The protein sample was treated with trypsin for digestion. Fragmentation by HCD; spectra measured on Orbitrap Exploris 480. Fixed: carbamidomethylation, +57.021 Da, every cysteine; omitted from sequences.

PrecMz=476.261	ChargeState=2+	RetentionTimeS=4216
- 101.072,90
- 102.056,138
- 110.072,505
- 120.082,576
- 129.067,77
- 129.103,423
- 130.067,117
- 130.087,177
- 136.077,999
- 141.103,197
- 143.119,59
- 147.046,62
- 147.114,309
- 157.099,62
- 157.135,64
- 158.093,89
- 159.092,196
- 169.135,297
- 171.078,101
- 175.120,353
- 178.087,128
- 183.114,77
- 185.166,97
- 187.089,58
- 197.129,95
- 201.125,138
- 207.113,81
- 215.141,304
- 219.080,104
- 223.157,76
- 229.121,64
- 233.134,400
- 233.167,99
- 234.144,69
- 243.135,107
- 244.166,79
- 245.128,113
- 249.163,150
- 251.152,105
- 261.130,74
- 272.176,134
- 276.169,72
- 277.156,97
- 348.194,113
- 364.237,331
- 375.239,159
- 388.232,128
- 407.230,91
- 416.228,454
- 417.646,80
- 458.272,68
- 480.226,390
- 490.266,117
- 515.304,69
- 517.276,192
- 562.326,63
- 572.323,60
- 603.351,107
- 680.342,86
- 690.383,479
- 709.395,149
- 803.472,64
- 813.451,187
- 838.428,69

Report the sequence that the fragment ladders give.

Converting the precursor at m/z 476.261 (2+) to neutral mass gives 950.507 Da.

With water plus a proton (19.018) as the starting point, the y ladder from the C-terminus reads:
y1 147.114: +128.096 = K
y2 234.144: +87.030 = S
y3 348.194: +114.050 = N
y5 562.326: +214.132 = possibly L/I + T
y6 709.395: +147.069 = F
y7 838.428: +129.033 = E
Remainder from the last y ion to MH+: 113.09 = L/I

Sequence with mass gaps: LEF[214.132 Da]NSK. Leu and Ile weigh the same, so both are written L.

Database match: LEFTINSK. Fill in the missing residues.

TI accounts for the 214.132 gap (calc. 214.132).
The peptide's calculated mass is 950.507 Da.

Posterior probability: 0.90
Peak labels: imm(E) = 102.056, imm(F) = 120.082, y1-H2O+ = 129.103, y1-NH3+ = 130.087, y1+ = 147.114, a2+ = 215.141, y2+ = 234.144, b2+ = 243.135, y3+ = 348.194, y5+ = 562.326, y6+ = 709.395, y7+ = 838.428